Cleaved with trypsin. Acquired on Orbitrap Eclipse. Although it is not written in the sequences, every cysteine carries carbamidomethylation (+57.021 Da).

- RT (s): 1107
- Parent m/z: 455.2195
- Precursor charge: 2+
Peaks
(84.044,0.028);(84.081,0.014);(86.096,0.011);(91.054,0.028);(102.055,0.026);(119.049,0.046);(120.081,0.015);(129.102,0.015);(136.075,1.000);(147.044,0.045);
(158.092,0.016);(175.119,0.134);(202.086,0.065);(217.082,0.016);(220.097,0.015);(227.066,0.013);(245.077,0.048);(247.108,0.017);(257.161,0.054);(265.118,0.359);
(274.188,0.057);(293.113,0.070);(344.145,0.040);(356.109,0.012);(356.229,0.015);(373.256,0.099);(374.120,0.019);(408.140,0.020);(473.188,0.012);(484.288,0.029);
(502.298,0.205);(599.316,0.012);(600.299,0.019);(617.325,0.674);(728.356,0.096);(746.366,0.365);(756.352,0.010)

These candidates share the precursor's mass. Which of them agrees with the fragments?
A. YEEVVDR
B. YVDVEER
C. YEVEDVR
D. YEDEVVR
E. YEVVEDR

Choice D (YEDEVVR). Count the b and y ions that match: 4 for A, 2 for B, 5 for C, 8 for D and 4 for E.

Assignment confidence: 0.99
Peak annotations: 84.044 -> imm. E-H2O, 102.055 -> imm. E, 136.075 -> imm. Y, 158.092 -> y1-NH3, 175.119 -> y1, 217.082 -> int. ED-CO, 227.066 -> int. ED-H2O, 245.077 -> int. ED, 257.161 -> y2-NH3, 265.118 -> a2, 274.188 -> y2, 293.113 -> b2, 344.145 -> int. DEV, 356.109 -> int. EDE-H2O, 356.229 -> y3-NH3, 373.256 -> y3, 374.120 -> int. EDE, 408.140 -> b3, 473.188 -> int. EDEV, 484.288 -> y4-H2O, 502.298 -> y4, 599.316 -> y5-H2O, 600.299 -> y5-NH3, 617.325 -> y5, 728.356 -> y6-H2O, 746.366 -> y6